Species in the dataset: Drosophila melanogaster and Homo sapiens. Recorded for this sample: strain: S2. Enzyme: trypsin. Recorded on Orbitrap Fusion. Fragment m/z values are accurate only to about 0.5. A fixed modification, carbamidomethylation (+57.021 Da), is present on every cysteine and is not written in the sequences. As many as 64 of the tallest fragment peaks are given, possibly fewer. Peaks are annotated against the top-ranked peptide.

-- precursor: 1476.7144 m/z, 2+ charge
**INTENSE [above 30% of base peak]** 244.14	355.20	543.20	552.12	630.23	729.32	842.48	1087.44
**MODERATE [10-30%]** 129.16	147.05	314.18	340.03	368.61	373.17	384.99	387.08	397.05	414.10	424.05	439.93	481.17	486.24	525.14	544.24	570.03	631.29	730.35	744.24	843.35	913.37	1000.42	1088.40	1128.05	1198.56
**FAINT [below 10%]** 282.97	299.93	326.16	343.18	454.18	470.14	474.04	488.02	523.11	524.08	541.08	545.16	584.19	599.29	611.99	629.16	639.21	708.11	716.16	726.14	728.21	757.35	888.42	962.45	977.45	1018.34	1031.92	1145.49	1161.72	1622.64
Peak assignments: y(1) +K 147.05; y(2) +P 244.14; y(3) +E 373.17; y(4) +L 486.24; y(5) +G 543.20; y(6) +S 630.23; y(7) +V 729.32; y(8) +I 842.48; y(9) +A 913.37; y(10) +S 1000.42; y(11) +S 1087.44; b(5) 314.18; b(11) 744.24; b(13) +GS 888.42; b(16) +GSI 1145.49; y(3)-18 355.20; y(5)-18 525.14; b(7)-18 424.05; b(8)-18 481.17; b(9)-18 552.12; b(10)-18 639.21; b(11)-18 726.14; a(6) 343.18; a(7) 414.10; a(10) 629.16; a(11) 716.16; a(21) 1622.64; y(12)-17 or b(17)-18 1198.56; y(5) iso1 544.24; y(6) iso1 631.29; y(7) iso1 730.35; y(8) iso1 843.35; y(11) iso1 1088.40
Sequence: GGAGAGAGASSGSGSIADFTASQSSAIVSGLEPK
Confidence: very likely
Modified residues: none; Chemical formula: C122H198N36O49; Mass error: +1.2 ppm; Matched intensity: 72%; Stretches of unproven order: G1-A5, G6-S11, G12-S13, G14-I16, A17-Q23